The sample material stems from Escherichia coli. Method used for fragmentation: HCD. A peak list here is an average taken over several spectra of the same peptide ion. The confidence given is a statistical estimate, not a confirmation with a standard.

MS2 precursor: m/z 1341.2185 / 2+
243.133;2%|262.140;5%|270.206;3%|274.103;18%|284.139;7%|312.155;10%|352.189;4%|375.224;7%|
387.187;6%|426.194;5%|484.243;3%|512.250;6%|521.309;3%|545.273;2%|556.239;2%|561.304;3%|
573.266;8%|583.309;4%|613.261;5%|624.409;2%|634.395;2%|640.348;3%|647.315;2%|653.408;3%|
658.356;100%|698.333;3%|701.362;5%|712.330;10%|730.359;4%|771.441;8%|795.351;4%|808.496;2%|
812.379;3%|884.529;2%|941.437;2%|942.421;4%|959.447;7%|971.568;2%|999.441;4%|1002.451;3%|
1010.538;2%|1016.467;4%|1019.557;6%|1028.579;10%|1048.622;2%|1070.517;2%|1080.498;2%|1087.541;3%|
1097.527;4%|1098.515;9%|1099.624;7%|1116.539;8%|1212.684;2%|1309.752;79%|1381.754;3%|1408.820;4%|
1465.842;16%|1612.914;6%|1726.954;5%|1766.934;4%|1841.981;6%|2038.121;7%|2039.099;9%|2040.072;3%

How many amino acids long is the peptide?
Peptide length = 25 residues.

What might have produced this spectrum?
1. TRSGELPVDNFGVPLAGSLIPWIDK 99%

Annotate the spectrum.
262.14 y2, 375.22 y3, 561.30 y4, 658.36 y5, 771.44 y6, 884.53 y7, 1028.58 y9, 1099.62 y10, 1309.75 y12, 1408.82 y13, 1465.84 y14, 1612.91 y15, 1726.95 y16, 1841.98 y17, 2038.12 y19, 1019.56 y19(2+), 640.35 y5-H2O, 243.13 int. EL, 274.10 int. SGE, 284.14 int. PW, 312.16 int. PVD, 387.19 int. SGEL, 426.19 int. PVDN, 512.25 int. PWID, 573.27 int. PVDNF, 2039.10 y19+i, 2040.07 y19+2i

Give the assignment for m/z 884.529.
The peak at m/z 884.529 comes from y7, that is, the last 7 residues (LIPWIDK), charge 1+.

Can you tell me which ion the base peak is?
The annotation at m/z 658.356 is y5, which stands for the last 5 residues (PWIDK), charge 1+.

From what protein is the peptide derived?
Aspartate-semialdehyde dehydrogenase (asd, P0A9Q9), residues 208 to 232.